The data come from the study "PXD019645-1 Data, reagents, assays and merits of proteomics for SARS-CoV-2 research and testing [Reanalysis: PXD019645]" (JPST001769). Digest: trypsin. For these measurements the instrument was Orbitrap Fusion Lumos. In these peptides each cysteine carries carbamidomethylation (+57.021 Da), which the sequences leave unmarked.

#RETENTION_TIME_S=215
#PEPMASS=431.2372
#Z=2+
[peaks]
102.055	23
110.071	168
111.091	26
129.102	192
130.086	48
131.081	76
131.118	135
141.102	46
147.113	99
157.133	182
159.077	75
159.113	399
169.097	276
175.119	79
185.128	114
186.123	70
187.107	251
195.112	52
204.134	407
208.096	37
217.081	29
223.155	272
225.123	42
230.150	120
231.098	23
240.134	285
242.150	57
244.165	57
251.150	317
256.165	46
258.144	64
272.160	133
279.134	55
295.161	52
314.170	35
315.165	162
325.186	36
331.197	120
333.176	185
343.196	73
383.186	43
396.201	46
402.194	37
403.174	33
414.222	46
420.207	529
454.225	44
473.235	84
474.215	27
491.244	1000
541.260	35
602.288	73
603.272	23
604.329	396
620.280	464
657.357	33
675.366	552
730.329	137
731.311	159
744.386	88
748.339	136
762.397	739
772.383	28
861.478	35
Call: VSAIASEGK (very high)
Chemical formula: C36H64N10O14; Precursor mass error: -0.6 ppm; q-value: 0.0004; Neutral mass: 860.460 Da; Residues whose order the peaks leave open: none
Assigned peaks: immonium E = 102.055, y(1)-H2O = 129.102, y(1)-NH3 = 130.086, internal SA-CO = 131.081, y(1) = 147.113, internal AI-CO = 157.133, internal SA = 159.077, a(2) = 159.113, b(2)-H2O = 169.097, internal AI = 185.128, y(2)-H2O = 186.123, b(2) = 187.107, y(2) = 204.134, internal SE = 217.081, a(3) = 230.150, b(3)-H2O = 240.134, internal AIA = 256.165, b(3) = 258.144, internal SAI = 272.160, y(3)-H2O = 315.165, y(3) = 333.176, internal SAIA = 343.196, y(4)-H2O = 402.194, y(4) = 420.207, y(5)-H2O = 473.235, y(5)-NH3 = 474.215, y(5) = 491.244, y(6) = 604.329, y(7)-H2O = 657.357, y(7) = 675.366, y(8)-H2O = 744.386, y(8) = 762.397